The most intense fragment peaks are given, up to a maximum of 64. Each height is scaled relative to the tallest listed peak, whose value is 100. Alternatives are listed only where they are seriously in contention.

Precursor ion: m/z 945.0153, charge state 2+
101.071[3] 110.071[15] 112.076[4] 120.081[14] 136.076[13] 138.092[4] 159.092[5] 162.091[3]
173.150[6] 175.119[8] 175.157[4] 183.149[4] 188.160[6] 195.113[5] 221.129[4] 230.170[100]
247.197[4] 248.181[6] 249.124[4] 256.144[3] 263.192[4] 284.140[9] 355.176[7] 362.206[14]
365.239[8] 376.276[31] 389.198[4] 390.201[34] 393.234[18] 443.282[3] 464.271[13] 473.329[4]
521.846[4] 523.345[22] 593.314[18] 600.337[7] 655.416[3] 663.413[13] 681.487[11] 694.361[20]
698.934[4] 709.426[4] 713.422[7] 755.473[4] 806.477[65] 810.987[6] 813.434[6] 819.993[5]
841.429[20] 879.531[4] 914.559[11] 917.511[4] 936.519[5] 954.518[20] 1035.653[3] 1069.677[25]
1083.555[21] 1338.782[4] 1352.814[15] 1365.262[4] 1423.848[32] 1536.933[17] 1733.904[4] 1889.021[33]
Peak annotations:
- y1, 376.276
- y2, 523.345
- y3, 709.426
- y4, 806.477
- b1, 393.234
- b2, 464.271
- b3, 593.314
- b4, 694.361
- b5, 841.429
- b6, 954.518
- b7, 1083.555
- y5-H2O, 917.511
- a1, 365.239
- a5, 813.434
- precursor, 1889.021
- int(TFL), 362.206
- int(FLE), 390.201
- imm. F, 120.081
- imm. Y, 136.076
- imm. W, 159.092
- tag ion, 230.170
First choice: [TMT6plex]-YAETFLEPWFK[TMT6plex]
Estimated probability: 99%
PTMs: a TMT 6/10/11-plex tag on the N-terminus and a TMT 6/10/11-plex tag on K11 | Molecular formula: C88[13C]8H135N15[15N]2O22 | Calculated monoisotopic mass: 1888.0177 Da | Precursor mass error: -0.9 ppm | Matched intensity: 61% | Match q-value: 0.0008 | Source protein: THUMP domain-containing protein 1 (THUMPD1, Q9NXG2) | Residues: 179-189 | Organism: Homo sapiens | Residues whose order the peaks leave open: none

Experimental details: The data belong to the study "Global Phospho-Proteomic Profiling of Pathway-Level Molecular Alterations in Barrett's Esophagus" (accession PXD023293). The sample analysed here came from Homo sapiens. Sample details: material: esophageal biopsy; multiplexed: Barrett's esophagus, paired adjacent normal and non-Barrett's control biopsies. Digestion enzyme: trypsin. The measurements were made on Q Exactive HF-X. These are deconvoluted peaks, so an ion of higher charge, the precursor included, can appear at its 1+ m/z.